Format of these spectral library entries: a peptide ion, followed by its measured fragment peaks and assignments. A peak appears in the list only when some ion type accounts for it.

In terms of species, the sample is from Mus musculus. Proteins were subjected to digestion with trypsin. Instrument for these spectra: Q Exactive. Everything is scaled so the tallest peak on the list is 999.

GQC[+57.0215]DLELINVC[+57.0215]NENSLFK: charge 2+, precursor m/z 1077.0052
186.087	318	b2
243.135	131	internal LE
276.065	421	internal C[+57.0215]D
294.181	120	y2
346.118	188	b3
389.150	371	internal C[+57.0215]DL
444.122	120	b4-NH3
461.144	150	b4
494.299	183	y4
518.191	433	internal C[+57.0215]DLE
574.230	125	b5
608.336	187	y5
703.273	168	b6
1011.465	584	y8
1224.574	999	y10
1337.657	417	y11
1450.740	553	y12
Estimated confidence: 0.99